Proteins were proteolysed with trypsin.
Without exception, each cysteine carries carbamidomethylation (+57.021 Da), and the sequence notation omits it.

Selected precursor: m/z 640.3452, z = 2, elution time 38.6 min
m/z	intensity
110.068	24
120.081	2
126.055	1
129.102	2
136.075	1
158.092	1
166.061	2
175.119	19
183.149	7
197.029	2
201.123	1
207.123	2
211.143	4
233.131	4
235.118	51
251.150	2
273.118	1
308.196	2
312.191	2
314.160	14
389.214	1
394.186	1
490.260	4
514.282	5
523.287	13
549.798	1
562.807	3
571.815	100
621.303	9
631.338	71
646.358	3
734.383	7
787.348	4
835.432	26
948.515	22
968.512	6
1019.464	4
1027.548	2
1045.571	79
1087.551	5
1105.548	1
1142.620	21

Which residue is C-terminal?
R, arginine.

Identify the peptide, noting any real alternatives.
{"HPPLTLMTVDR": "confident"}

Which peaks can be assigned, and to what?
175.119,y1
389.214,y3
490.260,y4
621.303,y5
734.383,y6
835.432,y7
948.515,y8
1045.571,y9
523.287,y9++
1142.620,y10
571.815,y10++
235.118,b2
158.092,y1-NH3
273.118,y2-NH3
1027.548,y9-H2O
514.282,y9-H2O++
562.807,y10-H2O++
314.160,b3-H2O
1087.551,b10-H2O
207.123,a2
631.338,prec-H2O++
183.149,internal PL-CO
201.123,internal TV
211.143,internal PL
308.196,internal PPL
312.191,internal PLT

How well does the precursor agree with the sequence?
The m/z should be 640.3450 in theory, so the error is +0.3 ppm.

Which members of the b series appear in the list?
b2.

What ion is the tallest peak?
m/z: 571.815 | Ion: y10++ | Description: the last 10 residues (PPLTLMTVDR), charge 2+

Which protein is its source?
Cysteine proteinase 1, mitochondrial (SMACR_01602, A0A8S9A574), residues 334 to 344.